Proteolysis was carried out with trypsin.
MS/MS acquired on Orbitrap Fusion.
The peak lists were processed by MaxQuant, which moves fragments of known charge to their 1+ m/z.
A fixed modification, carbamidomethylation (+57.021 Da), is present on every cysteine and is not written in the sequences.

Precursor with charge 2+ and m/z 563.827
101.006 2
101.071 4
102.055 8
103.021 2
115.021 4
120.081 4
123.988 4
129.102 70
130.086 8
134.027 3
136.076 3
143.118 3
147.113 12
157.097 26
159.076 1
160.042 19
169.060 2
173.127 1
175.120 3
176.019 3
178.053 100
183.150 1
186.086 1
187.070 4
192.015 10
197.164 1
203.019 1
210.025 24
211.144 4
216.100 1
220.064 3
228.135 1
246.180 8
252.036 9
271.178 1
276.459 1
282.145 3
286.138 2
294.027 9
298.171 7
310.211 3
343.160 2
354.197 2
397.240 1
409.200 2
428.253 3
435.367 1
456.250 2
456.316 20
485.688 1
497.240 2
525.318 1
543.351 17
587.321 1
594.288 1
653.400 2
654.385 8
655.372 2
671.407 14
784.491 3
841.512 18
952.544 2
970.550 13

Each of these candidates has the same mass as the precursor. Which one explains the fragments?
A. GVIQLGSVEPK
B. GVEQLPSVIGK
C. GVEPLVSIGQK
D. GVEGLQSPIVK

Option D: GVEGLQSPIVK.

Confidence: 99%
Annotation: 147.113 is y1; 246.180 is y2; 456.316 is y4; 543.351 is y5; 671.407 is y6; 784.491 is y7; 841.512 is y8; 970.550 is y9; 157.097 is b2; 286.138 is b3; 343.160 is b4; 130.086 is y1-NH3; 653.400 is y6-H2O; 654.385 is y6-NH3; 952.544 is y9-H2O; 129.102 is a2; 159.076 is internal-EG-CO; 169.060 is internal-EG-H2O; 183.150 is internal-PI-CO; 187.070 is internal-EG; 211.144 is internal-PI; 310.211 is internal-PIV; 397.240 is internal-SPIV; 101.071 is imm. Q; 102.055 is imm. E